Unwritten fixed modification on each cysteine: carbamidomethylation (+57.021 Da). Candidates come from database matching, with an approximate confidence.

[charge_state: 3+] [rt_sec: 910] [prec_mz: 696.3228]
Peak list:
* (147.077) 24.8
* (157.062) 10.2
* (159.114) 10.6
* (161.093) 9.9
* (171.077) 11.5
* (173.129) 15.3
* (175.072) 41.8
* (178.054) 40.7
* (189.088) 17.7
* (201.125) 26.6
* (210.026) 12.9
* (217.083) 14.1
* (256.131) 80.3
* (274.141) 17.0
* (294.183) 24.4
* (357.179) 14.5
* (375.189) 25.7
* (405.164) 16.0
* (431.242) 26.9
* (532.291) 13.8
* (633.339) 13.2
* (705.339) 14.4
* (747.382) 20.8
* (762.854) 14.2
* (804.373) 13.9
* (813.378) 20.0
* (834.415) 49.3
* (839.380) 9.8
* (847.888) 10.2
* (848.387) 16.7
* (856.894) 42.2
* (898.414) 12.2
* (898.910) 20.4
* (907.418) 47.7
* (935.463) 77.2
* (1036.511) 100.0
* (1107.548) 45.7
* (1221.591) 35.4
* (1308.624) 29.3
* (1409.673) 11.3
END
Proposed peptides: {"SSVTSTDTSNATTSNTTHFK": 0.99}
Modified residues: none
Chemical formula: C84H135N25O37
Theoretical neutral mass: 2085.9451 Da
Intensity explained: 93%
Bond coverage: 17 of 19
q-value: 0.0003
From protein: S-layer protein (KsCSTR_09970, A0A6G7GLF5)
Residues: 939-958
Neutral mass: 2085.947 Da
Peptide ends: one end was not made by the enzyme
Stretches of unproven order: F19-K20
Explained peaks: y9 1036.511, b3-H2O 256.131, y8 935.463, y7 834.415, y17²⁺ 907.418, y10 1107.548, y16²⁺ 856.894, b2 175.072, y11 1221.591, y12 1308.624, y3 431.242, internal VT 201.125, b4 375.189, a2 147.077, y2 294.183, y6 747.382, y17-NH3²⁺ 898.910, y15²⁺ 813.378, internal TS 189.088, b3 274.141, y16-NH3²⁺ 848.387, internal TSTD 405.164, internal VT-CO 173.129, b4-H2O 357.179, y13²⁺ 705.339, y14²⁺ 762.854, internal TD 217.083, y15-H2O²⁺ 804.373, y4 532.291, y5 633.339, y17-H2O²⁺ 898.414, internal TS-H2O 171.077, y13 1409.673, y16-H2O²⁺ 847.888, b2-H2O 157.062, internal TS-CO 161.093

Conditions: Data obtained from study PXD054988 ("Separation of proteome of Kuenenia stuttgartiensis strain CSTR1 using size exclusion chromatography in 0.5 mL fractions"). Sample organism: Candidatus Kuenenia stuttgartensis. Recorded for this sample: run type: fraction series; strain: CSTR1; material: cell extract; extract: size exclusion fraction F3 (0.5 mL); fraction: F3. The digestion used trypsin. Instrument: Orbitrap Fusion; fragmentation: HCD.